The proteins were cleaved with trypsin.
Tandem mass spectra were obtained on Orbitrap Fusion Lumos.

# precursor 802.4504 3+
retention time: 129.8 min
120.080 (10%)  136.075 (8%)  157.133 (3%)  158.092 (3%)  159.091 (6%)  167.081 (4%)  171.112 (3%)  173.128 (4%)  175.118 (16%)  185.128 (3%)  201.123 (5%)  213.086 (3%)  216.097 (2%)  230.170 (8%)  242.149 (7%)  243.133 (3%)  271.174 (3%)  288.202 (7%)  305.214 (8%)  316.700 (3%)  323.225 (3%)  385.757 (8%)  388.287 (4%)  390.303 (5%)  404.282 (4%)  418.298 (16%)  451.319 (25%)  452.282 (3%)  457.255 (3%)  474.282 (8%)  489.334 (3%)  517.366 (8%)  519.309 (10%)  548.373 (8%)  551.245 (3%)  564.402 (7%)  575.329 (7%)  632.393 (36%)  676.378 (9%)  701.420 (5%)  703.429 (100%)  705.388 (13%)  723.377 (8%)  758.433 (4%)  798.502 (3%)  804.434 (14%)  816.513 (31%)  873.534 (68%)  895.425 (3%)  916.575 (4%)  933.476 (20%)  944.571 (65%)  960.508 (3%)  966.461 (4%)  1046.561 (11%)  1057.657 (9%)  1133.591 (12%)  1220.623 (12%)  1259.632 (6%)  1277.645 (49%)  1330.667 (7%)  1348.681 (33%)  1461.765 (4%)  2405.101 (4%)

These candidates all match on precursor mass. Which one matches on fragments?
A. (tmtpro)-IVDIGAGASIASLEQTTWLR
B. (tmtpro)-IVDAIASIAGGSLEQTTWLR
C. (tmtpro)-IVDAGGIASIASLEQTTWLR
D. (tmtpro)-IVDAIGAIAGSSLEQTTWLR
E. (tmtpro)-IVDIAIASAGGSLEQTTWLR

D, peptide (tmtpro)-IVDAIGAIAGSSLEQTTWLR. Ion types: b and y; matched: 13 for A, 14 for B, 13 for C, 21 for D and 13 for E.

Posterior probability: 99%
Peaks accounted for: 175.118 [y1+] | 288.202 [y2+] | 474.282 [y3+] | 575.329 [y4+] | 676.378 [y5+] | 804.434 [y6+] | 933.476 [y7+] | 1046.561 [y8+] | 1133.591 [y9+] | 1220.623 [y10+] | 1277.645 [y11+] | 1348.681 [y12+] | 1461.765 [y13+] | 418.298 [b1+] | 517.366 [b2+] | 632.393 [b3+] | 703.429 [b4+] | 816.513 [b5+] | 873.534 [b6+] | 944.571 [b7+] | 1057.657 [b8+] | 158.092 [y1-NH3+] | 271.174 [y2-NH3+] | 457.255 [y3-NH3+] | 1259.632 [y11-H2O+] | 1330.667 [y12-H2O+] | 798.502 [b5-H2O+] | 390.303 [a1+] | 916.575 [a7+] | 157.133 [int AI-CO] | 171.112 [int IG] | 173.128 [int SL-CO] | 185.128 [int AI] | 201.123 [int SL] | 216.097 [int AGS] | 242.149 [int AIG] | 243.133 [int LE] | 159.091 [W immonium] | 305.214 [cleaved tag]